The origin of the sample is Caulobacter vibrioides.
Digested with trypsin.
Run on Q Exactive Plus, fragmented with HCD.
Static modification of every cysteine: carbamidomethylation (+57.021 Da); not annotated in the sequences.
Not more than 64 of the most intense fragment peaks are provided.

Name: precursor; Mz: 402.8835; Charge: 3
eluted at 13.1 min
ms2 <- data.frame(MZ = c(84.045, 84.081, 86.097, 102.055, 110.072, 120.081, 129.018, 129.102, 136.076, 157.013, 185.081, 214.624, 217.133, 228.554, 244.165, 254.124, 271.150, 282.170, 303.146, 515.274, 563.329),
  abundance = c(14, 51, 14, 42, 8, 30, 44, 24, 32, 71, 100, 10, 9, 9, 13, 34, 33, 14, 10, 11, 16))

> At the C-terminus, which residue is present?
K, lysine.

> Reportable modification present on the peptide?
Modifications to report: none.

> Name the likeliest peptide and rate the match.
NRPFEYRPK
Estimated probability: 0.99
Could also be: none

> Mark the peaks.
m/z 84.045: imm(E-H2O)
m/z 84.081: imm(K-NH3)
m/z 102.055: imm(E)
m/z 120.081: imm(F)
m/z 129.102: y1-H2O
m/z 136.076: imm(Y)
m/z 244.165: y2
m/z 254.124: b2-NH3
m/z 271.150: b2
m/z 282.170: y4^2
m/z 515.274: b4
m/z 563.329: y4

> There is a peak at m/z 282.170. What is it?
That peak, m/z 282.170, is y4^2: the last 4 residues (YRPK), charge 2+.

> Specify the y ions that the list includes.
y2 and y4.

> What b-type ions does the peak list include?
b2 and b4.

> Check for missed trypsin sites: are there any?
None present.